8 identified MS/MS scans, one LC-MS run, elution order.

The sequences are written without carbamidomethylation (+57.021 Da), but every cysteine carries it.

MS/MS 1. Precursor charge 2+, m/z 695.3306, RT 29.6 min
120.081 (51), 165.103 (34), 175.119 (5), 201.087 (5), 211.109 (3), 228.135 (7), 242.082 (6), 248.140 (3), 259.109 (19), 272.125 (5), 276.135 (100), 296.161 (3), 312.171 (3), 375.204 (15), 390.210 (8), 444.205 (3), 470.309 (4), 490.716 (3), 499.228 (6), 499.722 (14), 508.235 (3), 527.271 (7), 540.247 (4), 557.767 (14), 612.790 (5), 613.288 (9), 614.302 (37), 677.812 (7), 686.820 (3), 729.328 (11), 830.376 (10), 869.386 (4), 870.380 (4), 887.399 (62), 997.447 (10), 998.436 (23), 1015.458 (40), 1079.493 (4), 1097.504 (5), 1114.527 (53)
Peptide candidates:
1. FQVQGTDSHNTR (prob. 0.99)
Precursor mass error: +2.4 ppm
Taxon: Homo sapiens
Fragment matches: 120.081 -> F immonium, 175.119 -> y1, 228.135 -> int QV, 248.140 -> a2, 259.109 -> b2-NH3, 276.135 -> b2, 375.204 -> b3, 390.210 -> y3, 444.205 -> y8(2+), 499.228 -> y9-H2O(2+), 499.722 -> y9-NH3(2+), 508.235 -> y9(2+), 527.271 -> y4, 557.767 -> y10(2+), 612.790 -> y11-H2O(2+), 613.288 -> y11-NH3(2+), 614.302 -> y5, 686.820 -> precursor-NH3(2+), 729.328 -> y6, 830.376 -> y7, 869.386 -> y8-H2O, 870.380 -> y8-NH3, 887.399 -> y8, 997.447 -> y9-H2O, 998.436 -> y9-NH3, 1015.458 -> y9, 1097.504 -> y10-NH3, 1114.527 -> y10

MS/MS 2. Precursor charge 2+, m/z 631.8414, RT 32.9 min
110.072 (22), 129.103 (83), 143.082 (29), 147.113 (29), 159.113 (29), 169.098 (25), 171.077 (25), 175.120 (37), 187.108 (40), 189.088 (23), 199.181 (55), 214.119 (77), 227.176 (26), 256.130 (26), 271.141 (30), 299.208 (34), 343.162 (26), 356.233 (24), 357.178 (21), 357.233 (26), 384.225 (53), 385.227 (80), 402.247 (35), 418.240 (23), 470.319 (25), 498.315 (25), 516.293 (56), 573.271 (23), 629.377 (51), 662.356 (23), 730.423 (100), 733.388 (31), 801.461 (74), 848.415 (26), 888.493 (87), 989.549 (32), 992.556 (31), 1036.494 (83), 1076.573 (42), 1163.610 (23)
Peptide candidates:
1. VSSTSATINGGLR (prob. 0.99)
Precursor mass error: +4.4 ppm
Taxon: Homo sapiens
Fragment matches: 159.113 -> a2, 169.098 -> b2-H2O, 171.077 -> int ST-H2O, 175.120 -> y1, 187.108 -> b2, 189.088 -> int ST, 256.130 -> b3-H2O, 357.178 -> b4-H2O, 402.247 -> y4, 516.293 -> y5, 629.377 -> y6, 730.423 -> y7, 801.461 -> y8, 888.493 -> y9, 989.549 -> y10, 1076.573 -> y11, 1163.610 -> y12

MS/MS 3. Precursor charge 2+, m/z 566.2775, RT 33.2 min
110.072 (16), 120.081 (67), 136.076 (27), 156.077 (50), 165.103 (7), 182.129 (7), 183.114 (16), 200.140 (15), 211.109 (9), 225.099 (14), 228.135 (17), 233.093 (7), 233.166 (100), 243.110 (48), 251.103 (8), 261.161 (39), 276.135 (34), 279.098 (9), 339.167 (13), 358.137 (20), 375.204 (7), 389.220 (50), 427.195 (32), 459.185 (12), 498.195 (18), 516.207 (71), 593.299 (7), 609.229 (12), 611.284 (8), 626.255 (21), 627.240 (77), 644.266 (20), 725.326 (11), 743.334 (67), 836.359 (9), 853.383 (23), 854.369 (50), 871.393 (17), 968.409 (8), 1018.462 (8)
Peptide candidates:
1. LFQVQGTDSH (prob. 0.99)
Precursor mass error: +4.2 ppm
Taxon: Homo sapiens
Fragment matches: 110.072 -> H immonium, 120.081 -> F immonium, 156.077 -> y1, 200.140 -> int QV-CO, 225.099 -> y2-H2O, 228.135 -> int QV, 233.166 -> a2, 243.110 -> y2, 261.161 -> b2, 276.135 -> int FQ, 358.137 -> y3, 375.204 -> int FQV, 389.220 -> b3, 427.195 -> y8-H2O(2+), 459.185 -> y4, 498.195 -> y5-H2O, 516.207 -> y5, 626.255 -> y6-H2O, 627.240 -> y6-NH3, 644.266 -> y6, 725.326 -> y7-H2O, 743.334 -> y7, 853.383 -> y8-H2O, 854.369 -> y8-NH3, 871.393 -> y8, 1018.462 -> y9

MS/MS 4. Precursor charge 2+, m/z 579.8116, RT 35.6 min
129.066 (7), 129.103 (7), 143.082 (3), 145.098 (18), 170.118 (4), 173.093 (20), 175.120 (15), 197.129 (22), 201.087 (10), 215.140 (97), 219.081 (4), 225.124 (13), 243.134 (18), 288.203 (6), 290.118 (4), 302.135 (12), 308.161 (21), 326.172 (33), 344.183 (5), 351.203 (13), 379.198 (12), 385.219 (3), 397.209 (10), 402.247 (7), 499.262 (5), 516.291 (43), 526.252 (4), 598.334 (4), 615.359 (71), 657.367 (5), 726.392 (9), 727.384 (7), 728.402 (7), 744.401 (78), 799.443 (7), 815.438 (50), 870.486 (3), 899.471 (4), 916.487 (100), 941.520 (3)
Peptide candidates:
1. EITAEVNNLR (prob. 0.99)
Precursor mass error: +4.0 ppm
Taxon: Homo sapiens
Fragment matches: 145.098 -> int TA-CO, 173.093 -> int TA, 175.120 -> y1, 201.087 -> int AE, 215.140 -> a2, 225.124 -> b2-H2O, 243.134 -> b2, 288.203 -> y2, 302.135 -> int TAE, 326.172 -> b3-H2O, 344.183 -> b3, 385.219 -> y3-NH3, 397.209 -> b4-H2O, 402.247 -> y3, 499.262 -> y4-NH3, 516.291 -> y4, 526.252 -> b5-H2O, 598.334 -> y5-NH3, 615.359 -> y5, 726.392 -> y6-H2O, 744.401 -> y6, 815.438 -> y7, 916.487 -> y8

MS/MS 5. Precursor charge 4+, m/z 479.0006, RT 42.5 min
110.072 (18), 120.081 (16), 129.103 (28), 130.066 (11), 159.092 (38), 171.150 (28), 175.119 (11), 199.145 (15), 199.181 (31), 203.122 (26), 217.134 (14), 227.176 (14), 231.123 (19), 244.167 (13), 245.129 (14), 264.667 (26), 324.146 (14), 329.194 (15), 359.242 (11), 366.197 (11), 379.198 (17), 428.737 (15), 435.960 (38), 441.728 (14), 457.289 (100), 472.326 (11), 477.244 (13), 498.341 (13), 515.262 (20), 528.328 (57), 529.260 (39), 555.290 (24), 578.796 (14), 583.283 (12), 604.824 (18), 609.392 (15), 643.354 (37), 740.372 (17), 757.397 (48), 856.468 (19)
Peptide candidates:
1. MKHWPFMVVNDAGRPK (prob. 0.90)
Precursor mass error: +6.9 ppm
Taxon: Homo sapiens
Fragment matches: 110.072 -> H immonium, 120.081 -> F immonium, 129.103 -> y1-H2O, 159.092 -> W immonium, 171.150 -> int VV-CO, 199.145 -> int VV, 217.134 -> int PF-CO, 244.167 -> y2, 245.129 -> int PF, 264.667 -> y5(2+), 324.146 -> int HW, 379.198 -> y7(2+), 428.737 -> y8(2+), 457.289 -> y4, 528.328 -> y5, 529.260 -> b8(2+), 555.290 -> a4, 578.796 -> b9(2+), 583.283 -> b4, 643.354 -> y6, 740.372 -> y7-NH3, 757.397 -> y7, 856.468 -> y8

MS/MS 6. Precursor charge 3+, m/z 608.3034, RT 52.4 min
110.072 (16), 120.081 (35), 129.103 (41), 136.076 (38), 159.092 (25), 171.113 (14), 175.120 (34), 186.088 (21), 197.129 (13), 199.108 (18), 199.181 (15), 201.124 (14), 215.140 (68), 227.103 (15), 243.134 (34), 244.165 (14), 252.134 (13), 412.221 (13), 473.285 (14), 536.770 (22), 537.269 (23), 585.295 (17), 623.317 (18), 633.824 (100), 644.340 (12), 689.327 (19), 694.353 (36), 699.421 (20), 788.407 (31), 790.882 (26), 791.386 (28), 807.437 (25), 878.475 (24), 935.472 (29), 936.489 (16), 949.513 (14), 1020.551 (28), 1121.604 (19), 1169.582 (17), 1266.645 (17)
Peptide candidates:
1. LEGQEPPHFWEALGGR (prob. 0.99)
Precursor mass error: +4.7 ppm
Taxon: Homo sapiens
Fragment matches: 110.072 -> H immonium, 120.081 -> F immonium, 159.092 -> W immonium, 171.113 -> int LG, 175.120 -> y1, 186.088 -> int GQ, 199.108 -> int EP-CO, 215.140 -> a2, 227.103 -> int EP, 243.134 -> b2, 473.285 -> y5, 536.770 -> y9(2+), 537.269 -> y9(2+) M+1, 585.295 -> y10(2+), 633.824 -> y11(2+), 788.407 -> y7, 790.882 -> y14(2+), 791.386 -> y14(2+) M+1, 935.472 -> y8, 1169.582 -> y10, 1266.645 -> y11

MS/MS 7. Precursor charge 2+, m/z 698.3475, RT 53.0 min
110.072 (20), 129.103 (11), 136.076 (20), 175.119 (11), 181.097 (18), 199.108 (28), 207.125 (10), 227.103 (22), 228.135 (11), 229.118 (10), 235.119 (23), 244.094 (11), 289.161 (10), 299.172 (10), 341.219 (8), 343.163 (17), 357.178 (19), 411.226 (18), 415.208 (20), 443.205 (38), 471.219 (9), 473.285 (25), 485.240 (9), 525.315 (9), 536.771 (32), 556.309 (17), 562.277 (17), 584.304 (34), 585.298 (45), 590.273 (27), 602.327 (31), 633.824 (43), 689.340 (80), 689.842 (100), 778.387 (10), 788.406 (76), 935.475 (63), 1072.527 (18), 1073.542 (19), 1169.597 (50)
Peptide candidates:
1. EPPHFWEALGGR (prob. 0.99)
Precursor mass error: +5.2 ppm
Taxon: Homo sapiens
Fragment matches: 110.072 -> H immonium, 175.119 -> y1, 199.108 -> a2, 207.125 -> int PH-CO, 227.103 -> b2, 228.135 -> int LGG, 235.119 -> int PH, 289.161 -> y3, 299.172 -> int ALGG, 443.205 -> b4-H2O, 473.285 -> y5, 536.771 -> y9(2+), 585.298 -> y10(2+), 590.273 -> b5-H2O, 602.327 -> y6, 633.824 -> y11(2+), 689.340 -> precursor-H2O(2+), 689.842 -> precursor-H2O(2+) M+1, 788.406 -> y7, 935.475 -> y8, 1072.527 -> y9, 1169.597 -> y10

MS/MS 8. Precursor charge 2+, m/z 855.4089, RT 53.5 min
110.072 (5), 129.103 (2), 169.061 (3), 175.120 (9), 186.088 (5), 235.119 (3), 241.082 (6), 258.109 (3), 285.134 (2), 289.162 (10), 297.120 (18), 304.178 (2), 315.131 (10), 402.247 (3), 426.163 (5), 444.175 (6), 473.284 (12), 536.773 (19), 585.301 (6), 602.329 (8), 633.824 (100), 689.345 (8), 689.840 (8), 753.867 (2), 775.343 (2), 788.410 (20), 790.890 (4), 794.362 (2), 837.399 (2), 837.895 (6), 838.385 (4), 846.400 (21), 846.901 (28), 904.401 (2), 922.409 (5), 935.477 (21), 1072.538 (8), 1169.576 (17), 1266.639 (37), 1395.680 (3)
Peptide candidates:
1. EGQEPPHFWEALGGR (prob. 0.99)
Precursor mass error: +4.4 ppm
Taxon: Homo sapiens
Fragment matches: 110.072 -> H immonium, 169.061 -> b2-H2O, 175.120 -> y1, 186.088 -> int GQ, 235.119 -> int PH, 258.109 -> int QE, 285.134 -> int HF, 289.162 -> y3, 297.120 -> b3-H2O, 315.131 -> b3, 402.247 -> y4, 426.163 -> b4-H2O, 444.175 -> b4, 473.284 -> y5, 536.773 -> y9(2+), 585.301 -> y10(2+), 602.329 -> y6, 633.824 -> y11(2+), 689.345 -> y12-H2O(2+), 689.840 -> y12-NH3(2+), 753.867 -> y13-NH3(2+), 775.343 -> b7, 788.410 -> y7, 790.890 -> y14(2+), 794.362 -> int PPHFWE, 846.400 -> precursor-H2O(2+), 846.901 -> precursor-NH3(2+), 904.401 -> b8-H2O, 922.409 -> b8, 935.477 -> y8, 1072.538 -> y9, 1169.576 -> y10, 1266.639 -> y11, 1395.680 -> y12

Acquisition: This one is from Homo sapiens. How were the ions fragmented? By HCD.